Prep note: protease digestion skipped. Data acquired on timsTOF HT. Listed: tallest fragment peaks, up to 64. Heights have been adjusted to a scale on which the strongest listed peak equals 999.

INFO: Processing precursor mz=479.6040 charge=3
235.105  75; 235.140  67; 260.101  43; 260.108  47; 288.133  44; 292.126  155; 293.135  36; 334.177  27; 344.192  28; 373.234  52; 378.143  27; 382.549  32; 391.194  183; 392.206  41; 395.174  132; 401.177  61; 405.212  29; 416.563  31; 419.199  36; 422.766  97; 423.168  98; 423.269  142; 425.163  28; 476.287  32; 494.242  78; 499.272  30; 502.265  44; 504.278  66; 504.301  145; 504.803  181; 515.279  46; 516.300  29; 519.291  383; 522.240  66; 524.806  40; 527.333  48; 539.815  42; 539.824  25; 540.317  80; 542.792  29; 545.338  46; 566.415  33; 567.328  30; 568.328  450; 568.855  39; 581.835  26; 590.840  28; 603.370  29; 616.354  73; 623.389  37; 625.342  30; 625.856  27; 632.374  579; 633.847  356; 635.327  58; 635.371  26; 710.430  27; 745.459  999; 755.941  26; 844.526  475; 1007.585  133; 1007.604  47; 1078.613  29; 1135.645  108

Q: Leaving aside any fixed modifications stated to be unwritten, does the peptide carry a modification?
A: Negative.

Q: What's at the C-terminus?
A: S (serine).

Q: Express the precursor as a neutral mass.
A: 1435.790 Da. Working: subtract the proton mass 1.00728 from the m/z, then multiply by 3.

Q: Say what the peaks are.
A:
y(3): 391.194
y(4): 519.291
y(5): 632.374
y(6): 745.459
y(6) 2+: 373.234
y(7): 844.526
y(7) 2+: 422.766
y(8): 1007.585
y(8) 2+: 504.301
y(9): 1078.613
y(9) 2+: 539.815
y(10): 1135.645
y(10) 2+: 568.328
y(11) 2+: 633.847
y(4)-NH3: 502.265
y(11)-NH3 2+: 625.342
internal MGA: 260.108
internal AYV: 334.177
internal MGAY: 423.168
internal LKRE: 527.333
y(8) 2+ iso1: 504.803

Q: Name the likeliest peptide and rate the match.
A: AVMGAYVLLKRES 0.99